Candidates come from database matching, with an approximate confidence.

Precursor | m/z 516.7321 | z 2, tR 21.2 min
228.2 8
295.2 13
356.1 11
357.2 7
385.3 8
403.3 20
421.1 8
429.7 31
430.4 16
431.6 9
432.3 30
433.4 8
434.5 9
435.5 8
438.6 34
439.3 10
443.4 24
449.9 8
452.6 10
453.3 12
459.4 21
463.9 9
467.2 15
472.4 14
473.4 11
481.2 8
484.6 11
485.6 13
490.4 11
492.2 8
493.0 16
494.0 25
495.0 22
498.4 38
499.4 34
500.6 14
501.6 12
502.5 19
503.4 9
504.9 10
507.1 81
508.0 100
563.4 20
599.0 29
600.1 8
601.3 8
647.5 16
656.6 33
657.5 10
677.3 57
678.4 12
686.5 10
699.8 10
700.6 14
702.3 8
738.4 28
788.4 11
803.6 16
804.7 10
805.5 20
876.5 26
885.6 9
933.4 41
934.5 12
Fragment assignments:
295.2: y2+
432.3: y3+
563.4: y4+
677.3: y5+
805.5: y6+
403.3: y6++
876.5: y7+
438.6: y7++
933.4: y8+
467.2: y8++
228.2: b3+
601.3: b6+
738.4: b7+
885.6: b8+
788.4: y6-NH3+
453.3: b5-NH3+
508.0: precursor-H2O++
433.4: y3+ iso1
678.4: y5+ iso1
934.5: y8+ iso1
Putative IDs:
1. VGAQNMHFE, probability 99%
Formula: C44H65N13O14S; Theoretical neutral mass: 1031.4495 Da; Mass error: +0.2 ppm; Share of listed intensity explained: 41%; Source protein: Triosephosphate isomerase (tpiA, P27876); Protein positions: 61-69; Taxon: Bacillus subtilis; Measured neutral mass: 1031.450 Da; Cleavage: one end was not made by the enzyme

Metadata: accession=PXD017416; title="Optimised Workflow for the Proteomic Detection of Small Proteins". In terms of species, the sample is from Bacillus subtilis subsp. subtilis str. 168. The protein sample was treated with trypsin for digestion. Fragmented by CID. MS2 resolution: low (0.5 m/z tolerance).